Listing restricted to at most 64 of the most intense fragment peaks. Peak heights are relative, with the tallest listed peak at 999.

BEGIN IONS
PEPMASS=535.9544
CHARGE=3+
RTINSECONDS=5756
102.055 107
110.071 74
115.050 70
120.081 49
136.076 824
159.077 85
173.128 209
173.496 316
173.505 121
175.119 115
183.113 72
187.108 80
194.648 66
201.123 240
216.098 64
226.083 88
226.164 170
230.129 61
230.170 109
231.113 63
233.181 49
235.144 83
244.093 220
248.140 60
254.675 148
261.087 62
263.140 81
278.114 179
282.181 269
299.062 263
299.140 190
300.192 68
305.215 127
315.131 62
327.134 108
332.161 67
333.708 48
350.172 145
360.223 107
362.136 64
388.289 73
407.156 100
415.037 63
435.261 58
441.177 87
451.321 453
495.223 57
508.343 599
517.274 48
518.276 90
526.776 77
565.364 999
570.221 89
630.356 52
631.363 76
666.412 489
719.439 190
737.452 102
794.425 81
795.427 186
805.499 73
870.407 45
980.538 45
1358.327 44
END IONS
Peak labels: 451.321: y1, 226.164: y1^2+, 508.343: y2, 254.675: y2^2+, 565.364: y3, 666.412: y4, 333.708: y4^2+, 737.452: y5, 980.538: y7, 201.123: b2, 300.192: b3, 719.439: y5-H2O, 360.223: y5-H2O^2+, 183.113: b2-H2O, 282.181: b3-H2O, 173.128: a2, 115.050: GG internal, 159.077: TG internal, 187.108: SV internal, 216.098: TGG internal, 226.083: NE-H2O internal, 235.144: VY-CO internal, 244.093: NE internal, 263.140: VY internal, 278.114: YN internal, 299.140: YY-CO internal, 315.131: NEA internal, 327.134: YY internal, 332.161: SVY-H2O internal, 350.172: SVY internal, 407.156: YNE internal, 441.177: YYN internal, 570.221: YYNE internal, 102.055: immonium E, 136.076: immonium Y, 305.215: whole tag
Proposed sequence: ISVYYNEATGGK(+304.21)
Est. probability: 0.99
Modifications: a TMTpro tag on K12; Calculated monoisotopic mass: 1604.8371 Da; Bond coverage: 8 of 11; From protein: Tubulin beta-5 chain (Tubb5, P99024); Protein positions: 47-58; Taxon: Mus musculus; Residues whose order the peaks leave open: I1-S2, N6-E7

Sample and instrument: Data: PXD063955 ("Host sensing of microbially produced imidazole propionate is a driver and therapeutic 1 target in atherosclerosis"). The sample is from Mus musculus. Protein cleavage by trypsin. Which instrument and fragmentation? Orbitrap Fusion and HCD.